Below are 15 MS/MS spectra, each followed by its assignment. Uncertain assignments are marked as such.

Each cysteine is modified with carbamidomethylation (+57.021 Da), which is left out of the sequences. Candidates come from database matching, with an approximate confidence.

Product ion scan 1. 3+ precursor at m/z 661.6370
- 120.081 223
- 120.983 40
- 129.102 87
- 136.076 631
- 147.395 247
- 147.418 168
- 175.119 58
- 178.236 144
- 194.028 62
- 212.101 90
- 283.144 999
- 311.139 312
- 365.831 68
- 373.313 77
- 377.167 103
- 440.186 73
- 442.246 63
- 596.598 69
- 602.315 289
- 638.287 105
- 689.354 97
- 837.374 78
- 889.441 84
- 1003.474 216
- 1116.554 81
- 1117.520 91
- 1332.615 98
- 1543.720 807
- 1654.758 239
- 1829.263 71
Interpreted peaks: 377.17: y3, 602.32: y5, 689.35: y6, 889.44: y8, 1003.47: y9, 1116.55: y10, 1332.62: y12, 1543.72: y14, 311.14: b2, 440.19: b3, 1654.76: y15-H2O, 283.14: a2, 120.08: F immonium, 136.08: Y immonium
Proposed sequence: YFEPNSELNAESPKKDD (firm)

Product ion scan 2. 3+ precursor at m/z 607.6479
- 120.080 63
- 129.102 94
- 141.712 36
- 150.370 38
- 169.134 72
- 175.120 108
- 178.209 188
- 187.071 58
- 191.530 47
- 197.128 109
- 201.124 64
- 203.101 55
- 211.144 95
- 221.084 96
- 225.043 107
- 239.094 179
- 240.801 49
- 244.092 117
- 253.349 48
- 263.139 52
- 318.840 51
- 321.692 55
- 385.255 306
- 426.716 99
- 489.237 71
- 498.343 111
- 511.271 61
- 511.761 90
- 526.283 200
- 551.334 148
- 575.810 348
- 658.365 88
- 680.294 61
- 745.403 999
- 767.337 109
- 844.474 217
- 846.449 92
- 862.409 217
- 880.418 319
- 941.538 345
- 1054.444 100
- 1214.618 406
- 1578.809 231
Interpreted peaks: 175.12: y1, 385.26: y3, 498.34: y4, 658.37: y5, 745.40: y6, 844.47: y7, 941.54: y8, 187.07: b2, 680.29: b6, 767.34: b7, 880.42: b8, 489.24: b9^2, 862.41: b8-H2O, 169.13: internal PV-CO, 197.13: internal PV, 201.12: internal SL, 211.14: internal LP, 244.09: internal NE
Proposed sequence: ADNEIHSLPVSCLPLR (firm)

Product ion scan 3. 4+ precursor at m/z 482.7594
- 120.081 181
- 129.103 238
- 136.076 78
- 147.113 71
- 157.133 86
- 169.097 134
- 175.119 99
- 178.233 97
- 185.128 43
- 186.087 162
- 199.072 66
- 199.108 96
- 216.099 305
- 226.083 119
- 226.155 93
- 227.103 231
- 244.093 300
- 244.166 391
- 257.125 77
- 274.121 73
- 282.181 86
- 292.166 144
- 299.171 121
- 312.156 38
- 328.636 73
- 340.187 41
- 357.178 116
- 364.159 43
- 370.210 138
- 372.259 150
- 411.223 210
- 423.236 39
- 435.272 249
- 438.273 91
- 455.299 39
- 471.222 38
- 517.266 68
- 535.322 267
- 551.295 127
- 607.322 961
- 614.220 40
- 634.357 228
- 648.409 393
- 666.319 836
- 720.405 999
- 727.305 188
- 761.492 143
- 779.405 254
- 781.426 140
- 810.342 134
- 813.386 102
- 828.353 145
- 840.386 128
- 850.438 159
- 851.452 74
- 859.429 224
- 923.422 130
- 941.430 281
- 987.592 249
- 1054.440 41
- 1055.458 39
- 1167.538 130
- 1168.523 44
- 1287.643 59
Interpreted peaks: 147.11: y1, 244.17: y2, 372.26: y3, 535.32: y4, 648.41: y5, 761.49: y6, 987.59: y8, 274.12: b2, 328.64: b5^2, 727.31: b6, 364.16: b6^2, 840.39: b7, 941.43: b8, 471.22: b8^2, 1167.54: b10, 129.10: y1-H2O, 226.16: y2-H2O, 923.42: b8-H2O, 340.19: internal PEI, 423.24: internal HALT, 136.08: Y immonium
Proposed sequence: ICMNHALTPEIIYKPK (firm)

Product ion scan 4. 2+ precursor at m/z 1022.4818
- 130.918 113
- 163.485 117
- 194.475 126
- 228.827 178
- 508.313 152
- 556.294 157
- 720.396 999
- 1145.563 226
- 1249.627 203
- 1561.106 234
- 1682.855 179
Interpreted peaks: 508.31: y4, 720.40: y6, 1249.63: y11, 1145.56: y10-NH3
Proposed sequence: MFSETAQSQGWAPDFTLK (tentative)

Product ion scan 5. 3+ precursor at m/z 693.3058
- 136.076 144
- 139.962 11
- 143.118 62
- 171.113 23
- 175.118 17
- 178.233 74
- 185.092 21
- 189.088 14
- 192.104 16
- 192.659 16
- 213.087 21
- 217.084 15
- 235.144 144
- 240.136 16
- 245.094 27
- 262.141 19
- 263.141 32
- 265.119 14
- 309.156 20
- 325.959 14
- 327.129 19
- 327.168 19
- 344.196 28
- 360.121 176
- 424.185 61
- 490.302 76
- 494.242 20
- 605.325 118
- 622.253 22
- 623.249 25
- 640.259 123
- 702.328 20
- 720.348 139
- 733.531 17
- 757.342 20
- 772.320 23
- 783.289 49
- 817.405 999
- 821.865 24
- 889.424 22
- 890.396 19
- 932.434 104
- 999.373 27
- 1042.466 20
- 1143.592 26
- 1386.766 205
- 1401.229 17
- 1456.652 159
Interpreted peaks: 175.12: y1, 490.30: y4, 605.33: y5, 720.35: y6, 817.41: y7, 932.43: y8, 1456.65: y13, 263.14: b2, 622.25: b5, 235.14: a2, 185.09: internal DP-CO, 213.09: internal DP, 245.09: internal PM(+15.99), 309.16: internal PPN, 327.13: internal PND, 360.12: internal PM(+15.99)D, 424.19: internal DPPN, 640.26: internal PPNDTD, 136.08: Y immonium
Proposed sequence: VYPM(+15.99)DPPNDTDPDDTITR (good)

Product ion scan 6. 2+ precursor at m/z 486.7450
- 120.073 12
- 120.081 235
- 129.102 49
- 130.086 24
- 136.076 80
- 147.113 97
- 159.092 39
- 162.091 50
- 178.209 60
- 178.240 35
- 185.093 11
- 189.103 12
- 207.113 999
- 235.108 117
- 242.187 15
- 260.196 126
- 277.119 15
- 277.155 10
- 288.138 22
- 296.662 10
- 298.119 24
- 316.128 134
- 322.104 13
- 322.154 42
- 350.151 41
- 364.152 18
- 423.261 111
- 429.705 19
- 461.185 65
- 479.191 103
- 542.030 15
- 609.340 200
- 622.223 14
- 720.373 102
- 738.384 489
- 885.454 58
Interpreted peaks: 147.11: y1, 260.20: y2, 423.26: y3, 609.34: y4, 738.38: y5, 885.45: y6, 235.11: b2, 364.15: b3, 129.10: y1-H2O, 130.09: y1-NH3, 242.19: y2-H2O, 296.66: y4-NH3^2, 720.37: y5-H2O, 207.11: a2, 277.12: internal FE, 277.16: internal YL, 298.12: internal EW-H2O, 316.13: internal EW, 322.15: internal WY-CO, 350.15: internal WY, 461.19: internal EWY-H2O, 479.19: internal EWY, 120.08: F immonium, 136.08: Y immonium, 159.09: W immonium
Proposed sequence: SFEWYLK (firm)

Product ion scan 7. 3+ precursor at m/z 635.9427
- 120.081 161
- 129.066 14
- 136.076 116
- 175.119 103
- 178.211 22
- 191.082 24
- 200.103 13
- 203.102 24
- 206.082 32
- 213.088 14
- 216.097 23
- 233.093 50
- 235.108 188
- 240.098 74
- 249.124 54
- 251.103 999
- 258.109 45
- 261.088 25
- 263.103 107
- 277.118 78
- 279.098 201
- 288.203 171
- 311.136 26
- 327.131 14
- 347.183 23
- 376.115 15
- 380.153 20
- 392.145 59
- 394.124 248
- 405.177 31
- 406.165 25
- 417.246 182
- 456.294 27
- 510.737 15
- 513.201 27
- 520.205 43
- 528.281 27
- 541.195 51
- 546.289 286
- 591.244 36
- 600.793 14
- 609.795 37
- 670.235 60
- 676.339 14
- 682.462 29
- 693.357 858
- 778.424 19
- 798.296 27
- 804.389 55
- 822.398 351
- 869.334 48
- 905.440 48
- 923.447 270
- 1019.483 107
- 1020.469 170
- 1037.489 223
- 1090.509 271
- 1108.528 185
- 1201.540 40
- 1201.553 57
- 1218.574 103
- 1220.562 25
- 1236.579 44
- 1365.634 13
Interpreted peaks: 175.12: y1, 288.20: y2, 417.25: y3, 546.29: y4, 693.36: y5, 347.18: y5^2, 822.40: y6, 923.45: y7, 1037.49: y8, 1108.53: y9, 1236.58: y10, 1365.63: y11, 279.10: b2, 394.12: b3, 541.20: b4, 670.24: b5, 798.30: b6, 869.33: b7, 528.28: y4-H2O, 804.39: y6-H2O, 905.44: y7-H2O, 1019.48: y8-H2O, 1020.47: y8-NH3, 510.74: y8-NH3^2, 1090.51: y9-H2O, 1218.57: y10-H2O, 609.80: y10-H2O^2, 261.09: b2-H2O, 376.12: b3-H2O, 251.10: a2, 513.20: a4, 200.10: internal QA, 216.10: internal NT, 235.11: internal DF-CO, 240.10: internal EQ-H2O, 249.12: internal FE-CO, 258.11: internal EQ, 263.10: internal DF, 277.12: internal FE, 392.15: internal DFE, 405.18: internal FEQ, 520.21: internal DFEQ, 120.08: F immonium, 136.08: Y immonium
Proposed sequence: DYDFEQANTEFEELR (firm)

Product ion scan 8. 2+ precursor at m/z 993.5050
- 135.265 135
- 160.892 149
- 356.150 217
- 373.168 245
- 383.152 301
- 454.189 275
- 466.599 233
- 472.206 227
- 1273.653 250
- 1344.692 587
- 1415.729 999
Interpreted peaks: 1273.65: y11, 1344.69: y12, 1415.73: y13, 472.21: b5, 383.15: b4-H2O, 454.19: b5-H2O
Proposed sequence: (+42.01)-AADTAVAASPEETLESLLR (tentative)

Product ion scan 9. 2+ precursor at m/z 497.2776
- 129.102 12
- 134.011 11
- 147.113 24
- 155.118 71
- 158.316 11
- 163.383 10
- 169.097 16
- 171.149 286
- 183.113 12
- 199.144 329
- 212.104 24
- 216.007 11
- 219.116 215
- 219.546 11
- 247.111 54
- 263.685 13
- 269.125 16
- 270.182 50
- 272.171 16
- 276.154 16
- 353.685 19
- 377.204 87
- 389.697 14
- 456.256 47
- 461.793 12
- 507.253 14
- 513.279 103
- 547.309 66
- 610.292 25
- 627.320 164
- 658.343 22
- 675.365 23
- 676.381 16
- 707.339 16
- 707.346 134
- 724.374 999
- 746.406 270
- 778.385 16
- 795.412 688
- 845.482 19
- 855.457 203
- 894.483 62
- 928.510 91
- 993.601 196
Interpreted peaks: 272.17: y2, 456.26: y4, 513.28: y5, 627.32: y6, 724.37: y7, 795.41: y8, 894.48: y9, 199.14: b2, 270.18: b3, 610.29: y6-NH3, 707.35: y7-NH3, 353.69: y7-H2O^2, 778.39: y8-NH3, 389.70: y8-NH3^2, 171.15: a2, 169.10: internal AP, 212.10: internal PN, 269.13: internal PNG
Proposed sequence: VVAPNGPSPR (firm)

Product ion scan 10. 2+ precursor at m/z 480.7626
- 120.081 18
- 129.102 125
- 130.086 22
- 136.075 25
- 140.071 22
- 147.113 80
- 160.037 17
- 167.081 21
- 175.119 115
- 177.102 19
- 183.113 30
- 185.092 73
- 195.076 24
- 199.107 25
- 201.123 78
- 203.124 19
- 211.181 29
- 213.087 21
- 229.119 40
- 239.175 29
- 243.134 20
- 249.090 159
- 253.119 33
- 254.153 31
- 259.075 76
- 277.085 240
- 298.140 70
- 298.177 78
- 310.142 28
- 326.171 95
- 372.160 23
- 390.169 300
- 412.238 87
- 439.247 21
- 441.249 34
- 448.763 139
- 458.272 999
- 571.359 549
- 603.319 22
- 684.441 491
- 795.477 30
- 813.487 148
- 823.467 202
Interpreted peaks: 175.12: y1, 458.27: y4, 571.36: y5, 684.44: y6, 813.49: y7, 277.09: b2, 390.17: b3, 441.25: y4-NH3, 795.48: y7-H2O, 213.09: b2-CH4SO, 259.08: b2-H2O, 326.17: b3-CH4SO, 372.16: b3-H2O, 249.09: a2, 448.76: prec-CH4SO^2, 167.08: internal PS-H2O, 185.09: internal PS, 243.13: internal EL, 298.18: internal LPS
Proposed sequence: M(+15.99)ELLPSVR (firm)

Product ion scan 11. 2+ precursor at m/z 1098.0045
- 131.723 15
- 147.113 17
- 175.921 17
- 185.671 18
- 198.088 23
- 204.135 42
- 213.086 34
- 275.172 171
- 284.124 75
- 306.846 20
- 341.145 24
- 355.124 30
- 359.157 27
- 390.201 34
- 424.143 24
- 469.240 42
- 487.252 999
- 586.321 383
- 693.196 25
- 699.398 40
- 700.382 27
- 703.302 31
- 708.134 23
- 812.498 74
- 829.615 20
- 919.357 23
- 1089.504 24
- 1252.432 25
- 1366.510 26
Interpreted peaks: 147.11: y1, 204.14: y2, 275.17: y3, 390.20: y4, 487.25: y5, 586.32: y6, 699.40: y7, 812.50: y8, 469.24: y5-H2O, 198.09: b2-H2O, 1252.43: b12-H2O, 1366.51: b13-NH3, 1089.50: prec-NH3^2, 213.09: internal PD, 284.12: internal PDA, 341.15: internal PDAG
Proposed sequence: QSSSSTTDDDDMLLIVPDAGK (good)

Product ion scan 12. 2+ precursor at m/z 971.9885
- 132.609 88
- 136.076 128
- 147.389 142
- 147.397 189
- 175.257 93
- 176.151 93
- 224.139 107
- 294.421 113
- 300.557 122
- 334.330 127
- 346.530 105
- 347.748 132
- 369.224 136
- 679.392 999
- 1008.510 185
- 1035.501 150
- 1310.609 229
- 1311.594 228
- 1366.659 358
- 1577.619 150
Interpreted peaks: 369.22: y3, 679.39: y6, 1008.51: y9, 1366.66: y13, 224.14: b2-H2O, 136.08: Y immonium
Proposed sequence: QLATYGAMVDVDPNVPPR (tentative)

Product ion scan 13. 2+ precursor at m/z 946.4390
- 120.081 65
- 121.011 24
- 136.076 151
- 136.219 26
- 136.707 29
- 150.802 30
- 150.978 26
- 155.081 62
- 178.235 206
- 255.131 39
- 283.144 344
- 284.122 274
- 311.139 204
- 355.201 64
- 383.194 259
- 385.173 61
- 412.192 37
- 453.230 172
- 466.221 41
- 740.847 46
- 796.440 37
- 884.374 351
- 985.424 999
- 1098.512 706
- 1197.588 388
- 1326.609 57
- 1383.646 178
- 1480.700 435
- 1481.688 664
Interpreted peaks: 453.23: y3, 884.37: y7, 985.42: y8, 1098.51: y9, 1197.59: y10, 1326.61: y11, 1383.65: y12, 1480.70: y13, 740.85: y13^2, 311.14: b2, 412.19: b3, 283.14: a2, 155.08: internal PG, 383.19: internal PGEV, 385.17: internal TPGE, 120.08: F immonium, 136.08: Y immonium
Proposed sequence: FYTPGEVITGMQDFMR (firm)

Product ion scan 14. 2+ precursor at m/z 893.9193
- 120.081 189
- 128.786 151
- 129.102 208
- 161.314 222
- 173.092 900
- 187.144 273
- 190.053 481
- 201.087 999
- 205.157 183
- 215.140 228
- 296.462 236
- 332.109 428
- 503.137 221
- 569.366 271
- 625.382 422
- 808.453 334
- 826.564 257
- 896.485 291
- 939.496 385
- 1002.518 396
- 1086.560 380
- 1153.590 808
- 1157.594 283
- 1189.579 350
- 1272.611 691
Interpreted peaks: 808.45: y7, 939.50: y8, 1086.56: y9, 1157.59: y10, 1272.61: y11, 201.09: b2, 129.10: y1-H2O, 173.09: a2, 120.08: F immonium
Proposed sequence: AEADQDAFMNLAYSIK (good)

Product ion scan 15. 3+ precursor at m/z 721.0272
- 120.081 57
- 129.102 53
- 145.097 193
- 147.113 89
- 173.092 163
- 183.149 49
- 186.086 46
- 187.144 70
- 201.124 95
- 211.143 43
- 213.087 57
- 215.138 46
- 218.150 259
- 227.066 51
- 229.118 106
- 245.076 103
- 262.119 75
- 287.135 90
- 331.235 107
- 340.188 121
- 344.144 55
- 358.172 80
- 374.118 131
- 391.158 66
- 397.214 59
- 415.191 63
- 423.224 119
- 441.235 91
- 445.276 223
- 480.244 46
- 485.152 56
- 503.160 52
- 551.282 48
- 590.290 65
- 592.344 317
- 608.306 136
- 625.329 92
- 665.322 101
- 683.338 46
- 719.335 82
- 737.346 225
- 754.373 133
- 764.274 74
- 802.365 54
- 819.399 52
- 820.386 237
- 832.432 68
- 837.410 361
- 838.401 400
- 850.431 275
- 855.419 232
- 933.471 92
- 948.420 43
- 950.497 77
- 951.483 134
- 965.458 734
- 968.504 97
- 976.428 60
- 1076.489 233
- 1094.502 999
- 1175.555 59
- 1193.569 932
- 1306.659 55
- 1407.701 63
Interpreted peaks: 147.11: y1, 218.15: y2, 331.24: y3, 445.28: y4, 592.34: y5, 850.43: y7, 965.46: y8, 1094.50: y9, 1193.57: y10, 1306.66: y11, 1407.70: y12, 173.09: b2, 287.14: b3, 358.17: b4, 415.19: b5, 625.33: b7, 754.37: b8, 855.42: b9, 968.50: b10, 129.10: y1-H2O, 201.12: y2-NH3, 1076.49: y9-H2O, 1175.56: y10-H2O, 608.31: b7-NH3, 737.35: b8-NH3, 837.41: b9-H2O, 838.40: b9-NH3, 950.50: b10-H2O, 951.48: b10-NH3, 145.10: a2, 183.15: internal PL-CO, 186.09: internal AN, 187.14: internal TI-CO, 211.14: internal PL, 215.14: internal TI, 227.07: internal ED-H2O, 229.12: internal VE, 245.08: internal ED, 262.12: internal FN, 340.19: internal PLE, 344.14: internal VED, 374.12: internal EDE, 391.16: internal EFN, 441.24: internal PLET, 503.16: internal EDEE, 120.08: F immonium
Proposed sequence: TANAGPLETIVEDEEFNIAK (firm)

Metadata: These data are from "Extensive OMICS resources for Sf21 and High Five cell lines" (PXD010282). Species listed for the study: Spodoptera frugiperda and Trichoplusia ni. Proteogenomic resource study building genome assemblies and gene predictions for the insect cell lines Sf21 (Spodoptera frugiperda) and High Five (Trichoplusia ni). Deep proteomes of each cell line were acquired to validate predicted genes; there is no experimental treatment. Proteolysis: trypsin. Charge deconvolution was applied to those fragments whose charge was readable.